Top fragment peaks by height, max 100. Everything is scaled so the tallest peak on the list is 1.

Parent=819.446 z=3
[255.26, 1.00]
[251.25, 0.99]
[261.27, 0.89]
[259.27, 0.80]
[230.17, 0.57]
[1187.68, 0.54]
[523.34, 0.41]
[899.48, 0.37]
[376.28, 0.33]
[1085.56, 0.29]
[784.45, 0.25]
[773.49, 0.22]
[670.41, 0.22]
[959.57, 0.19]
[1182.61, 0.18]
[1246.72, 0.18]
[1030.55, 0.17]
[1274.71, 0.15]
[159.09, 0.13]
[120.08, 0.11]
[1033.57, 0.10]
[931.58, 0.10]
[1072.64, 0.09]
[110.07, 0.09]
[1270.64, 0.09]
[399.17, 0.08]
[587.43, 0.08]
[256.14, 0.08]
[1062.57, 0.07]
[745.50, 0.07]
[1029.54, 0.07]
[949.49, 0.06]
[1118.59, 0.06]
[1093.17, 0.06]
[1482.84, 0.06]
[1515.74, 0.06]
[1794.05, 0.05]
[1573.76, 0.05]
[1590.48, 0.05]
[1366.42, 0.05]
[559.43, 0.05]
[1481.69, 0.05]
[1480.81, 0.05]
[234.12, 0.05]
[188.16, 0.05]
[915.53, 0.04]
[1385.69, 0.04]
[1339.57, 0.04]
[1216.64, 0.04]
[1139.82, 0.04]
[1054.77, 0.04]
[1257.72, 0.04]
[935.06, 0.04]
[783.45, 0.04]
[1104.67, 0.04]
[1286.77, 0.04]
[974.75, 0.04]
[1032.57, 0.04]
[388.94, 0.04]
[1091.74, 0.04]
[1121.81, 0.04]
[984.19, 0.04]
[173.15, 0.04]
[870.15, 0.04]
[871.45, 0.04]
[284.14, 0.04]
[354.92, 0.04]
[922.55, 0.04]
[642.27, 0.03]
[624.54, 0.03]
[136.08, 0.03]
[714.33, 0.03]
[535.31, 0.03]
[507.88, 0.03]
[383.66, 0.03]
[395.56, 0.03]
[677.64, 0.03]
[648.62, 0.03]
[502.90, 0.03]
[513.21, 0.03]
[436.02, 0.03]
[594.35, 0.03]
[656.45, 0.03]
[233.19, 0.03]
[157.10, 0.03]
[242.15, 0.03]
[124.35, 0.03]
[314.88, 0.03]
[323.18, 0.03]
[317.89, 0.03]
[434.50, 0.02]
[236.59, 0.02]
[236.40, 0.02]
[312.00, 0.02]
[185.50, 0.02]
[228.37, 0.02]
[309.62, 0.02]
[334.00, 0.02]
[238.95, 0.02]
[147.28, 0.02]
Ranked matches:
1. [+229.1629]-K[+229.1629]GEWLDSPWDNFFK[+229.1629] | 0.99
Mods: a TMT 6/10/11-plex tag on the N-terminus, a TMT 6/10/11-plex tag on K1 and a TMT 6/10/11-plex tag on K14; Theoretical neutral mass: 2455.3145 Da; Intensity explained: 41%; Bonds covered: 12 of 13; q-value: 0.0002; Protein: 2-oxoglutarate dehydrogenase, mitochondrial (MGAL_10B090584, A0A8B6D0A9); Position in protein: 553-566; Precursor neutral mass: 2455.316 Da
Identified fragments:
376.28	y1
523.34	y2
670.41	y3
784.45	y4
899.48	y5
1085.56	y6
1182.61	y7
587.43	b1
773.49	b3
959.57	b4
1072.64	b5
1187.68	b6
594.35	b6²⁺
1274.71	b7
559.43	a1
745.50	a3
931.58	a4
1246.72	a7
399.17	PWD internal
513.21	PWDN internal
120.08	F immonium
159.09	W immonium
230.17	cleaved tag

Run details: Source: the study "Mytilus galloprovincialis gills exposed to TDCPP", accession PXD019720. Organism of origin: Mytilus galloprovincialis. Recorded for this sample: run type: fraction series; material: gills; mixed conditions: control, solvent control (acetone) and TDCPP 10 µg/L at 7 and 28 days; extract: high pH reversed-phase peptide fraction; fraction: fraction 7. Proteolytic enzyme: trypsin. These spectra were measured on LTQ Orbitrap Elite.